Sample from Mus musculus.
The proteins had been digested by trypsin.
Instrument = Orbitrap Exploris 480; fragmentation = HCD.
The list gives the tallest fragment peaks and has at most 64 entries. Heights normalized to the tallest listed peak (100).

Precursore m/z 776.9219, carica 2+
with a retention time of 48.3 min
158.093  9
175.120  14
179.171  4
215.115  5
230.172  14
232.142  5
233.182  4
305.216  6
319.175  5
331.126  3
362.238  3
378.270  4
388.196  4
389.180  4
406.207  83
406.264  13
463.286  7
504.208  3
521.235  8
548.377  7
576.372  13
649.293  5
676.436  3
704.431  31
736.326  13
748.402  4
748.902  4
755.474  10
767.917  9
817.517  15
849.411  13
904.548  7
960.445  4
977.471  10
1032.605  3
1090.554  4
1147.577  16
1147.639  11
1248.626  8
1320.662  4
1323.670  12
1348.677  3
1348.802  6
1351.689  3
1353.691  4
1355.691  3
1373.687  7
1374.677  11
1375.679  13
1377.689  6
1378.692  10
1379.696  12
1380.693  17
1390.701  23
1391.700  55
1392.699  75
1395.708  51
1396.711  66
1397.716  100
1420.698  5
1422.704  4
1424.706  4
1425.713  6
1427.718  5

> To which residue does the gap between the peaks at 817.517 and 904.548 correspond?
The difference is 87.031, which corresponds to serine (S), residue mass 87.032.

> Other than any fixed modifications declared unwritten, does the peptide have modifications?
Yes; a TMTpro tag on the N-terminus.

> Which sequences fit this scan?
  (tmtpro)-TGLQLSQDSSGR (confidence 0.99)

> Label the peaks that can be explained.
175.120 (y_1+) | 232.142 (y_2+) | 319.175 (y_3+) | 406.207 (y_4+) | 521.235 (y_5+) | 649.293 (y_6+) | 736.326 (y_7+) | 849.411 (y_8+) | 977.471 (y_9+) | 1090.554 (y_10+) | 1147.577 (y_11+) | 406.264 (b_1+) | 463.286 (b_2+) | 576.372 (b_3+) | 704.431 (b_4+) | 817.517 (b_5+) | 904.548 (b_6+) | 1032.605 (b_7+) | 1147.639 (b_8+) | 158.093 (y_1-NH3+) | 215.115 (y_2-NH3+) | 388.196 (y_4-H2O+) | 389.180 (y_4-NH3+) | 504.208 (y_5-NH3+) | 960.445 (y_9-NH3+) | 378.270 (a_1+) | 548.377 (a_3+) | 676.436 (a_4+) | 767.917 (precursor-H2O++) | 331.126 (int. SQD) | 305.216 (cleaved tag)